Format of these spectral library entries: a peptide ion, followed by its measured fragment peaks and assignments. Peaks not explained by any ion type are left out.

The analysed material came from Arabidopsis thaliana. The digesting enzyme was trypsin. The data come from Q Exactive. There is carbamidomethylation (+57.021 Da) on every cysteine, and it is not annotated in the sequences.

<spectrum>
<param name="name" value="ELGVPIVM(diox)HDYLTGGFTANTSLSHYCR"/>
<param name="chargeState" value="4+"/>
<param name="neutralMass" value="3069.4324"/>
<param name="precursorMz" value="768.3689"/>
<mass_to_charge>891.422 1137.515 1208.562 922.423 1023.474 1309.604 722.303 836.388 1570.704 835.391 1182.027 785.868 1231.554 1100.505 1190.567 655.301 635.278 1120.491 821.366 1222.565 1291.590 1671.765 1166.576 498.207 958.487</mass_to_charge>
<y>1000 785 705 518 449 418 371 365 272 222 222 194 190 190 185 166 165 165 159 154 150 148 148 135 134</y>
<assignment>"y23^3+" "y9" "y10" "y7" "y8" "y11" "y5" "y15^2+" "y14" "y6" "y20^2+" "y14^2+" "y21^2+" "y19^2+" "y10-H2O" "y11^2+" "y4" "y9-NH3" "y21^3+" "y21-H2O^2+" "y11-H2O" "y15" "b22-NH3^2+" "y3" "b18-H2O^2+"</assignment>
</spectrum>
Estimated confidence: 85%